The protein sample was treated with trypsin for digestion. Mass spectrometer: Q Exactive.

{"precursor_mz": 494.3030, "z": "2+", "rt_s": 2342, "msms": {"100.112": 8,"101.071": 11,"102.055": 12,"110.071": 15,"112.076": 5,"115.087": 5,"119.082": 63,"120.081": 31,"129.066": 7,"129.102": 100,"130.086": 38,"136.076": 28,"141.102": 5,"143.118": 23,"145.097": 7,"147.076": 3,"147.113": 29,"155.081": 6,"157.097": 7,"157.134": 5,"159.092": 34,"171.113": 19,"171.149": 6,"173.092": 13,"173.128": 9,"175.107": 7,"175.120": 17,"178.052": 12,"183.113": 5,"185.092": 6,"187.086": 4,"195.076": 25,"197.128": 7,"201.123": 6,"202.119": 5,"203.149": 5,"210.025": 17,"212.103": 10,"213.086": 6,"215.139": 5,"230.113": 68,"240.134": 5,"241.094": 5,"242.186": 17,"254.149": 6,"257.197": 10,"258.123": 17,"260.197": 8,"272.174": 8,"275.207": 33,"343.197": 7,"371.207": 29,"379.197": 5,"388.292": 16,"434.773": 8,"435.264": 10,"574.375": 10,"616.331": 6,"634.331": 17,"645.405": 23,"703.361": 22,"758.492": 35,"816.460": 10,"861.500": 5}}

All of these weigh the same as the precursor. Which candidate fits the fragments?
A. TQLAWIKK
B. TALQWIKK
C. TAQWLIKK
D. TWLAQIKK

A

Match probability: 99%
Ion assignments: 147.113 is y1, 275.207 is y2, 388.292 is y3, 574.375 is y4, 645.405 is y5, 758.492 is y6, 230.113 is b2, 343.197 is b3, 129.102 is y1-H2O, 130.086 is y1-NH3, 257.197 is y2-H2O, 435.264 is y7-NH3++, 212.103 is b2-H2O, 213.086 is b2-NH3, 202.119 is a2, 371.207 is int LAW, 101.071 is immonium Q, 159.092 is immonium W